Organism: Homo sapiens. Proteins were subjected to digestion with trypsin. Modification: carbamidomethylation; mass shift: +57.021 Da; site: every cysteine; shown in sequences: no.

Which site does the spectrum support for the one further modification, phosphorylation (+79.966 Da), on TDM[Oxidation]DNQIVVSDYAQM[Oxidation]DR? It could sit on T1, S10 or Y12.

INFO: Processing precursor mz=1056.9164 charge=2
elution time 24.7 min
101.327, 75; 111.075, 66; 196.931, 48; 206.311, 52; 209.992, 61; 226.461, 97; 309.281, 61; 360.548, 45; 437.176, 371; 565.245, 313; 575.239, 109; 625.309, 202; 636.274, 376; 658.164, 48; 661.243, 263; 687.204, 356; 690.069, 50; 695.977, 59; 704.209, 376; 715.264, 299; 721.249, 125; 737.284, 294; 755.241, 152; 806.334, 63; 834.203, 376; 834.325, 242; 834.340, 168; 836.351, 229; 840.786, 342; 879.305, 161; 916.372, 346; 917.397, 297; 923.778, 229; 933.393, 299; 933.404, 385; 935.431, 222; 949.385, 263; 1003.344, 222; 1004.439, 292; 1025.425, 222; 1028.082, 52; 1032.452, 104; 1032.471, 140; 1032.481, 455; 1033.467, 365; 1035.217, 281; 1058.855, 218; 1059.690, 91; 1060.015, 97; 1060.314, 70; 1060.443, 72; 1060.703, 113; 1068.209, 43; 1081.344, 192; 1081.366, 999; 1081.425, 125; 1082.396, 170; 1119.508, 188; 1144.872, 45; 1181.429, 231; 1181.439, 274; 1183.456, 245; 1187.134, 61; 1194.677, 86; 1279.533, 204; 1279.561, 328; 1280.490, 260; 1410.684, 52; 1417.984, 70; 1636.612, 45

When tested against y6 at 879.305 and b10 at 1119.508, the placement at Y12 holds and the placement at S10 does not. Localization to Y12 is in line with b7 at 834.325, b8 at 933.393 and y8 at 1081.366; localization to T1 is not. The modification is located at Y12, i.e. TDM[Oxidation]DNQIVVSDY[Phospho]AQM[Oxidation]DR.

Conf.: 0.99
Fragment assignments: 437.176 is y3; 565.245 is y4; 636.274 is y5; 879.305 is y6; 1081.366 is y8; 721.249 is b6; 834.325 is b7; 933.393 is b8; 1032.471 is b9; 1119.508 is b10; 704.209 is b6-NH3; 916.372 is b8-NH3; 806.334 is a7